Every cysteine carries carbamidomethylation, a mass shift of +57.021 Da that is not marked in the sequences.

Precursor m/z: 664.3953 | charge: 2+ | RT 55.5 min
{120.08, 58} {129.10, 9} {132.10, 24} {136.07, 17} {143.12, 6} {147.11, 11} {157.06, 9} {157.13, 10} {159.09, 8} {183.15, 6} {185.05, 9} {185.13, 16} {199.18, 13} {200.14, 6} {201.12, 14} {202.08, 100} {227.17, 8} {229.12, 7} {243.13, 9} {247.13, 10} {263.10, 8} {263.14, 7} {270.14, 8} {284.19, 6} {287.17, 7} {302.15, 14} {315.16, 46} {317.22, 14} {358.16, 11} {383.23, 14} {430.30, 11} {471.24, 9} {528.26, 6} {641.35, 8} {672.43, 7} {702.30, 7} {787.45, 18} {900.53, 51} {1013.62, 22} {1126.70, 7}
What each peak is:
ion	m/z
y1 +K	147.11
y3 +GI	317.22
y4 +L	430.30
y6 +EI	672.43
y7 +D	787.45
y8 +L	900.53
y9 +I	1013.62
y10 +L	1126.70
b2 +SN	202.08
b3 +L	315.16
y1-H2O	129.10
b2-NH3	185.05
a3	287.17
int. LI-CO	199.18
int. LD-CO	201.12
int. LI	227.17
int. LD	229.12
int. EI	243.13
int. ILG	284.19
int. LDE	358.16
int. ILDE	471.24
Call: SNLILDEILGIK (99%)
Modified residues: none | Chemical formula: C60H106N14O19 | Explained intensity: 61% | Backbone bonds with an ion: 8 of 11 | Cleavage: one end was not made by the enzyme | Order taken from the database: S1-N2, E7-I8, G10-I11

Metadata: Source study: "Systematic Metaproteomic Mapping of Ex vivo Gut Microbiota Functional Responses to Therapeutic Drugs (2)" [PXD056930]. Conditions of this sample: organism: human gut metagenome; material: feces (ex vivo cultured gut microbiota). Proteolytic enzyme: trypsin. Instrument = Orbitrap Exploris 480; fragmentation = HCD.